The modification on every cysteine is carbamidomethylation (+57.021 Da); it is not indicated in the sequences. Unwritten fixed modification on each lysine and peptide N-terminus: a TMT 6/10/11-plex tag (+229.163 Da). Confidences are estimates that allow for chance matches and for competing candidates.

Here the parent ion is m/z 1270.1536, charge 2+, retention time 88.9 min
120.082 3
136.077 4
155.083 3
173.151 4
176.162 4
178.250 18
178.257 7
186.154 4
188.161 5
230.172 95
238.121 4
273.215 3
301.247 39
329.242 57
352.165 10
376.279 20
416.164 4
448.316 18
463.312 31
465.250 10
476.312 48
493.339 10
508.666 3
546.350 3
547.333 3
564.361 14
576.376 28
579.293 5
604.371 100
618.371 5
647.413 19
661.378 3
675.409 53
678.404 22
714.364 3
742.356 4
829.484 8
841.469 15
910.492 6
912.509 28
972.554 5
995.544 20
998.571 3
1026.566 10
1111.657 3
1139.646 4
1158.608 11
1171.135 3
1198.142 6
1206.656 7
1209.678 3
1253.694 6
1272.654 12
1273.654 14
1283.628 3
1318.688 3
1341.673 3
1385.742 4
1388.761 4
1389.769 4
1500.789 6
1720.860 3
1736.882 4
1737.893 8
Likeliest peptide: VFQAPGM[+15.9949]NINYM[+15.9949]AYNTSK
Confidence in the match: 0.99
Other possibilities: -
Calculated monoisotopic mass: 2538.2653 Da | Bond coverage: 11 of 17 | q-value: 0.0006 | Protein's organism: Desulfitobacterium hafniense | Precursor neutral mass: 2538.293 Da | Order taken from the database: P5-G6, M7-M12
Labelled peaks:
m/z 120.082: imm(F)
m/z 136.077: imm(Y)
m/z 155.083: PG internal
m/z 230.172: whole tag
m/z 301.247: a1
m/z 329.242: b1
m/z 376.279: y1
m/z 416.164: PGM[+15.9949]N internal
m/z 448.316: a2
m/z 463.312: y2
m/z 476.312: b2
m/z 546.350: y3-H2O
m/z 547.333: y3-NH3
m/z 564.361: y3
m/z 576.376: a3
m/z 604.371: b3
m/z 647.413: a4
m/z 661.378: y4-NH3
m/z 675.409: b4
m/z 678.404: y4
m/z 829.484: b6
m/z 841.469: y5
m/z 912.509: y6
m/z 995.544: y7-CH4SO
m/z 1026.566: b8-CH4SO
m/z 1139.646: b9-CH4SO
m/z 1158.608: y8-CH4SO
m/z 1253.694: b10-CH4SO
m/z 1272.654: y9-CH4SO
m/z 1273.654: y9-CH4SO isotope
m/z 1385.742: y10-CH4SO

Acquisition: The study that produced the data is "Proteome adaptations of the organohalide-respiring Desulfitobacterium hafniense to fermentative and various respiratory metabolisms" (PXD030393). The sample is from Desulfitobacterium hafniense DCB-2. The sample: strain: DCB-2; material: cells; extract: OFF-Gel peptide fraction; fraction: 12. The peptides come from proteins digested with trypsin. Measured on Orbitrap Fusion Lumos (HCD).